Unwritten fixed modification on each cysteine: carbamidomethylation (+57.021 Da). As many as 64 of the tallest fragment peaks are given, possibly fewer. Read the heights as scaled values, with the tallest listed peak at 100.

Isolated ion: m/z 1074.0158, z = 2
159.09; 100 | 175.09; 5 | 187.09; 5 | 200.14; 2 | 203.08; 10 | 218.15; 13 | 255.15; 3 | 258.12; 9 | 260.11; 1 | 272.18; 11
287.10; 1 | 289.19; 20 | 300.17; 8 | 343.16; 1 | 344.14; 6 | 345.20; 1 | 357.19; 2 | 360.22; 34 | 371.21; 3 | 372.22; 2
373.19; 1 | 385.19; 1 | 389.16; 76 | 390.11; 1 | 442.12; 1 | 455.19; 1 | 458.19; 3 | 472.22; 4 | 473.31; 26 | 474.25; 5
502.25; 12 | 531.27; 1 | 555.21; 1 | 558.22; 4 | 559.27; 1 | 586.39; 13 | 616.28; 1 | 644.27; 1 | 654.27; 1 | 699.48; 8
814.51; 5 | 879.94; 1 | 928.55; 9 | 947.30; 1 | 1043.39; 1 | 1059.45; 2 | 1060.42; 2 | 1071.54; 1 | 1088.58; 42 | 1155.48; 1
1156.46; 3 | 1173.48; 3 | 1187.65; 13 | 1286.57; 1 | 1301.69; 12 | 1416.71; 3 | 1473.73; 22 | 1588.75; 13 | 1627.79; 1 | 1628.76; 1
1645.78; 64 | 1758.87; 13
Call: MAWLGDGDNVCNDLLLAAAK
Probability correct: 99%
Formula: C92H147N25O30S2
Precursor mass error: -0.8 ppm
Cleavages seen: 17 of 19
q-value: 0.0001
Species: Nitrososphaera viennensis
Fragment matches: y2 = 218.15, y3 = 289.19, y4 = 360.22, y5 = 473.31, y6 = 586.39, y7 = 699.48, y8 = 814.51, y9 = 928.55, y10 = 1088.58, y11 = 1187.65, y12 = 1301.69, y13 = 1416.71, y14 = 1473.73, y15 = 1588.75, y16 = 1645.78, y17 = 1758.87, y17++ = 879.94, b2 = 203.08, b3 = 389.16, b4 = 502.25, b5 = 559.27, b10 = 1059.45, y2-H2O = 200.14, y10-NH3 = 1071.54, y16-NH3 = 1628.76, a2 = 175.09, a4 = 474.25, a5 = 531.27, int(AW) = 258.12, int(VC) = 260.11, int(WL-CO) = 272.18, int(GDN) = 287.10, int(WL) = 300.17, int(NDL) = 343.16, int(WLG) = 357.19, int(AWL) = 371.21, int(WLGD) = 472.22, immonium W = 159.09

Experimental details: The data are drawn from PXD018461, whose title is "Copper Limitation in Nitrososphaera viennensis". Organism of origin: Nitrososphaera viennensis EN76. Sample conditions: strain: EN76; material: cells; treatment: copper limitation (TETA chelator); time: 13 days; extract: TRIzol protein extract. Protein cleavage by trypsin. The peptides were measured on Q Exactive Plus. Fragment peaks have been charge-reduced to 1+ wherever their charge could be determined.